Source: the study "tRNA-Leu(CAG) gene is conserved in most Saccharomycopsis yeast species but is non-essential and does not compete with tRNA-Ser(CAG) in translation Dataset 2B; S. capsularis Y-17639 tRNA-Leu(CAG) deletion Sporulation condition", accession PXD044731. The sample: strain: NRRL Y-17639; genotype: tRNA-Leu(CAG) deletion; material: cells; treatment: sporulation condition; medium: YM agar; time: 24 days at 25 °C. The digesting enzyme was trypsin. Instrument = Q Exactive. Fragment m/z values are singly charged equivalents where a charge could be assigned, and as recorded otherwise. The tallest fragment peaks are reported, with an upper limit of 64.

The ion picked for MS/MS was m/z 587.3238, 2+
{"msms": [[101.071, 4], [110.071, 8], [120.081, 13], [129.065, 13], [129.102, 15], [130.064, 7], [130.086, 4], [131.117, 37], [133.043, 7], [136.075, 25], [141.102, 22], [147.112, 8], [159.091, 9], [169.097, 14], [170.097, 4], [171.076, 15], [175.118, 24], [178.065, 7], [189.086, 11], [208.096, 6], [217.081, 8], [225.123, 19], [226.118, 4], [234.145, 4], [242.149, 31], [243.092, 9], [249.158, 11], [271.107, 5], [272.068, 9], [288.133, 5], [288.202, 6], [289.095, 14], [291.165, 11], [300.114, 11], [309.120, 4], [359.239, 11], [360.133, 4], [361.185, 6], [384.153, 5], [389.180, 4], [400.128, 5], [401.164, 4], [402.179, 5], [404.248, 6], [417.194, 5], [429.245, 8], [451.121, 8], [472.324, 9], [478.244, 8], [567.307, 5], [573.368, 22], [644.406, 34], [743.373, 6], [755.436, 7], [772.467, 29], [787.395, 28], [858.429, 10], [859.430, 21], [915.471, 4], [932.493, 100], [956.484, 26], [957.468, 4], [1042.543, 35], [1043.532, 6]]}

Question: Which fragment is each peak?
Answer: imm(Q) = 101.071 | imm(C(cam)) = 133.043 | y1 = 175.118 | b2-NH3 = 225.123 | b2 = 242.149 | y2 = 288.202 | int QC(cam) = 289.095 | y3 = 359.239 | int C(cam)QA = 360.133 | b3 = 402.179 | y4 = 472.324 | y5 = 573.368 | y6 = 644.406 | y7-NH3 = 755.436 | y7 = 772.467 | y8-NH3 = 915.471 | y8 = 932.493 | y9-H2O = 1042.543 | y9-NH3 = 1043.532

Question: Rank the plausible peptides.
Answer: IQC(cam)QATLALR (0.99)